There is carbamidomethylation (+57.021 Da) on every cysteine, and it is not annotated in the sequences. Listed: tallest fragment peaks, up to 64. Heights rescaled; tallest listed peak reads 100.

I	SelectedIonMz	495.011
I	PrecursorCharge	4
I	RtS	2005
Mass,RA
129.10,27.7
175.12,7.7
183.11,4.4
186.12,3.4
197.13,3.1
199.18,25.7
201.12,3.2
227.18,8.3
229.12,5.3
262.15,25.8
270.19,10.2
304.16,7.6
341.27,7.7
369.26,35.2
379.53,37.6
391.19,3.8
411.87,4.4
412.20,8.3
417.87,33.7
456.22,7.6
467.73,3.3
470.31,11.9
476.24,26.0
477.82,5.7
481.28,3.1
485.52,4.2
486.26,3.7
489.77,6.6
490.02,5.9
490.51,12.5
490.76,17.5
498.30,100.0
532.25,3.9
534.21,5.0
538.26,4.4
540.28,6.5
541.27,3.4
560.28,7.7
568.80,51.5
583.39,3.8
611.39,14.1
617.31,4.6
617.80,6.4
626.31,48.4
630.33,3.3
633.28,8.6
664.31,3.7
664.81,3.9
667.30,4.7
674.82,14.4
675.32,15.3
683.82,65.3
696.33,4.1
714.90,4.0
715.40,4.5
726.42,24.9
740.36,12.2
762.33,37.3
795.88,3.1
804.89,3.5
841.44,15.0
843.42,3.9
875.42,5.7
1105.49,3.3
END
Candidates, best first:
1. RLVEIDN[Deamidated]GKQREFESR (prob. 0.99)
Elemental formula: C83H137N27O29
Monoisotopic mass: 1976.0076 Da
Share of listed intensity explained: 77%
Bonds covered: 14 of 15
Neutral mass: 1976.015 Da
What each peak is: b4 = 498.30, y11++ = 683.82, y9++ = 568.80, y10++ = 626.31, y9+++ = 379.53, b3 = 369.26, y10+++ = 417.87, y7++ = 476.24, y2 = 262.15, b6 = 726.42, p-NH3++++ = 490.76, y11-NH3++ = 675.32, b7 = 841.44, y11-H2O++ = 674.82, b5 = 611.39, p-H2O++++ = 490.51, y12++ = 740.36, a4 = 470.31, b2 = 270.19, y6++ = 412.20, y1 = 175.12, a3 = 341.27, y9-NH3++ = 560.28, y11+++ = 456.22, y8++ = 540.28, y10-NH3++ = 617.80, internal-VE = 229.12, y5 = 667.30, y10-H2O++ = 617.31, y4 = 538.26, y3 = 391.19, a5 = 583.39, y13++ = 804.89, internal-GK = 186.12, y7-NH3++ = 467.73, internal-VE-CO = 201.12, y13-H2O++ = 795.88, b4-NH3 = 481.28

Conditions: Species: Homo sapiens. Fragmentation type: HCD.